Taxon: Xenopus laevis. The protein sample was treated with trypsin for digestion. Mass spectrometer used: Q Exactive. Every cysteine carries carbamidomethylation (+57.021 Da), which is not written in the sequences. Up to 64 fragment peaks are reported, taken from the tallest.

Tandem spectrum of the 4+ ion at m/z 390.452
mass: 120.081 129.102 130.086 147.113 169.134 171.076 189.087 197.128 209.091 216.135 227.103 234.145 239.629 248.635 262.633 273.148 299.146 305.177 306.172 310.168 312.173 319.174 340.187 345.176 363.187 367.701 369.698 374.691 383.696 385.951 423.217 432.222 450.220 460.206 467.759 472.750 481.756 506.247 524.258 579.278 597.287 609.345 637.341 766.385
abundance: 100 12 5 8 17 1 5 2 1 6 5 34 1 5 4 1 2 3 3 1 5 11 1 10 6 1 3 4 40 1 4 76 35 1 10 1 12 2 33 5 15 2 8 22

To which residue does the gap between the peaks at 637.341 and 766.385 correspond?
Gap of 129.044 observed, consistent with residue mass 129.043 for glutamate (E).

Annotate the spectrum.
147.113 = y1+ +K; 234.145 = y2+ +S; 363.187 = y3+ +E; 450.220 = y4+ +S; 597.287 = y5+ +F; 299.146 = y5++; 524.258 = b4+; 262.633 = b4++; 637.341 = b5+ +I; 319.174 = b5++; 766.385 = b6+ +E; 383.696 = b6++; 432.222 = b7++ +P; 481.756 = b8++ +V; 129.102 = y1-H2O+; 130.086 = y1-NH3+; 216.135 = y2-H2O+; 345.176 = y3-H2O+; 579.278 = y5-H2O+; 506.247 = b4-H2O+; 310.168 = b5-H2O++; 374.691 = b6-H2O++; 423.217 = b7-H2O++; 472.750 = b8-H2O++; 609.345 = a5+; 385.951 = parent-H2O++++; 169.134 = int PV-CO; 197.128 = int PV; 209.091 = int EP-H2O; 227.103 = int EP; 340.187 = int IEP; 120.081 = immonium F

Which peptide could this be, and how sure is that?
ERTHIEPVFSESK
Estimated confidence: very strong

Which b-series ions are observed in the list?
b4, b5, b6, b7 and b8.

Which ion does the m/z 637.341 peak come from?
m/z 637.341 is assigned as b5+, that is, the first 5 residues (ERTHI), charge 1+.

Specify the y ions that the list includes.
y1, y2, y3, y4 and y5.

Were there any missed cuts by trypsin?
Cleavage was missed after R2, for a total of 1.